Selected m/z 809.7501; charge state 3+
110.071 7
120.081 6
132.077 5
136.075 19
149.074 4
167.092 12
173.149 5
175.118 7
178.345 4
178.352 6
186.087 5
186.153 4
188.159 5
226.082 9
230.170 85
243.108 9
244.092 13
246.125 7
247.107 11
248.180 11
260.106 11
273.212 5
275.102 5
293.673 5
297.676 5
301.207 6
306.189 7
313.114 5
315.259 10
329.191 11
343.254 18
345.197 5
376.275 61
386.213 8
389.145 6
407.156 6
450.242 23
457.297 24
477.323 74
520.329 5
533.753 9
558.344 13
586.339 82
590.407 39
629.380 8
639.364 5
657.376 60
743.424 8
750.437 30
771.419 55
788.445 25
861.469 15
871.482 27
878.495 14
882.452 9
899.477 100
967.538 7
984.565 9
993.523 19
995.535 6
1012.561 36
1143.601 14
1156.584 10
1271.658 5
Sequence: (tmt)-INEANQLMQYDQC(cam)LTK(tmt) [99%]
Modifications: a TMT 6/10/11-plex tag on the N-terminus, carbamidomethylation on C13 and a TMT 6/10/11-plex tag on K16
Backbone bonds with an ion: 15 of 15
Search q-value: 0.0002
Residues whose order the peaks leave open: none
Peak assignments: Imm-Y 136.075 | internal-AN 186.087 | internal-NE-H2O 226.082 | tag ion 230.170 | internal-NQ 243.108 | internal-NE 244.092 | internal-MQ 260.106 | a1+ 315.259 | b1+ 343.254 | y1+ 376.275 | internal-QYD 407.156 | b2+ 457.297 | y2+ 477.323 | a3+ 558.344 | b3+ 586.339 | y3+ 590.407 | a4+ 629.380 | b4-H2O+ 639.364 | b4+ 657.376 | a5+ 743.424 | y4+ 750.437 | b5+ 771.419 | y5-NH3+ 861.469 | a6+ 871.482 | y5+ 878.495 | b6-NH3+ 882.452 | b6+ 899.477 | a7+ 984.565 | y6+ 993.523 | b7-NH3+ 995.535 | b7+ 1012.561 | b8+ 1143.601 | y7+ 1156.584 | b9+ 1271.658

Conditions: The study covers Homo sapiens and Mus musculus. Experimental condition: material: patient-derived xenograft tumor; clinical group: ER-positive breast cancer; fraction: 04. The enzyme used for digestion was trypsin. Instrument = LTQ Orbitrap; fragmentation = HCD.